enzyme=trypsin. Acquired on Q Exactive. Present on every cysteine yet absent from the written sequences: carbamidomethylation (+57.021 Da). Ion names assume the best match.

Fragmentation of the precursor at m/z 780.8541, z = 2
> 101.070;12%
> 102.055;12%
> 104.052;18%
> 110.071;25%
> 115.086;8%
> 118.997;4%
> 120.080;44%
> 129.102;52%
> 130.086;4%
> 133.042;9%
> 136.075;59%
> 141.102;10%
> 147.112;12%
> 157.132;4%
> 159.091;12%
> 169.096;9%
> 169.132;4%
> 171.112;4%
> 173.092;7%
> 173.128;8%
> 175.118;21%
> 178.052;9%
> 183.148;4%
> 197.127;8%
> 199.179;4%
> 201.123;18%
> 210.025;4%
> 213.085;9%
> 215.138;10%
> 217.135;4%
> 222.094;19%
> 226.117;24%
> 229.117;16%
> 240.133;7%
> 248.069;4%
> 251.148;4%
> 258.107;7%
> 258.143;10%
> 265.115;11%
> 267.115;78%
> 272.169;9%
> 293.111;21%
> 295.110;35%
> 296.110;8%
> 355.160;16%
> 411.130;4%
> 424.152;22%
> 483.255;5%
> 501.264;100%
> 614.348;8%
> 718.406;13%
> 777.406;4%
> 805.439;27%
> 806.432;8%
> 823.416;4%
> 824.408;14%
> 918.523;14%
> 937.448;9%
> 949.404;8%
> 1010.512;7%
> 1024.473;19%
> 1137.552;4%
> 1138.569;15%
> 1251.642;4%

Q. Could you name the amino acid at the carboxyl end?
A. K, lysine.

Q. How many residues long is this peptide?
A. 12 residues.

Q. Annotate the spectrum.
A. {"y1": 147.11, "y4": 501.26, "y5": 614.35, "y6": 777.41, "y7": 937.45, "y8": 1024.47, "y9": 1137.55, "b2": 295.11, "b3": 424.15, "y1-H2O": 129.10, "y1-NH3": 130.09, "y2-H2O": 258.14, "y4-H2O": 483.26, "a2": 267.12, "internal PQE": 355.16, "internal SCY": 411.13, "imm Q": 101.07, "imm E": 102.06, "imm M": 104.05, "imm C(cam)": 133.04, "imm Y": 136.08}

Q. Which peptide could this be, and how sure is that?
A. {"MYELSCYLPQEK": 0.99}

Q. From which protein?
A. Myoferlin (Myof, Q69ZN7), residues 1592 to 1603.